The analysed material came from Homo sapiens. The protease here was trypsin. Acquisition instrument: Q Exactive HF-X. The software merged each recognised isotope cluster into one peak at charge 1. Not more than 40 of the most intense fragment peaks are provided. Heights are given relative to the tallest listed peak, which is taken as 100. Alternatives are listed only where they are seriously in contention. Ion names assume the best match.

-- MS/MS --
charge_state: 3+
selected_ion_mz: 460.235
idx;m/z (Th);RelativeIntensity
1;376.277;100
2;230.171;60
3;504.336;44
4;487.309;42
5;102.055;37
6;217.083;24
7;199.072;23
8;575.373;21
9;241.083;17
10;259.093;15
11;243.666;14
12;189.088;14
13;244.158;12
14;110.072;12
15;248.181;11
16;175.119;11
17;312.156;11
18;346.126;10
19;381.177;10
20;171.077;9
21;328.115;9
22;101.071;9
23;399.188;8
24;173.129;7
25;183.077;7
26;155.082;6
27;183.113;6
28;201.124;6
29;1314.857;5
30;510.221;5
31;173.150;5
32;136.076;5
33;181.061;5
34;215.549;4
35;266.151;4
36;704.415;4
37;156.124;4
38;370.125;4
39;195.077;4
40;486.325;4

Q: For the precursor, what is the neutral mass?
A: Result 1377.683 Da; calc: (m/z − 1.00728) × 3.

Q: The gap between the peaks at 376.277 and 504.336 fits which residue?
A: With a residue mass of 128.059, glutamine (Q) matches the gap of 128.059.

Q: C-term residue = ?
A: That is lysine (K).

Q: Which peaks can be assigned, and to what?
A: 376.277 [y_1 +K(tmt)]; 504.336 [y_2 +Q]; 575.373 [y_3 +A]; 704.415 [y_4 +E]; 217.083 [b_2 +ES]; 486.325 [y_2-H2O]; 487.309 [y_2-NH3]; 244.158 [y_2-NH3++]; 199.072 [b_2-H2O]; 312.156 [b_3-H2O]; 399.188 [b_4-H2O]; 102.055 [a_1]; 189.088 [a_2]; 173.129 [SL-CO internal]; 183.113 [SL-H2O internal]; 201.124 [SL internal]; 241.083 [EE-H2O internal]; 259.093 [EE internal]; 328.115 [SEE-H2O internal]; 346.126 [SEE internal]; 101.071 [imm Q]; 230.171 [tag ion]

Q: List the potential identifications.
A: ESLSEEEAQK(tmt) (99%)

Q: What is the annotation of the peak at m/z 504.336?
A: The ion y_2 gives the peak at m/z 504.336; it corresponds to the last 2 residues (QK), charge 1+.

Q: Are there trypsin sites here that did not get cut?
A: Zero.

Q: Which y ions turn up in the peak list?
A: y1, y2, y3 and y4.

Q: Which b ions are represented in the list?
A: b2.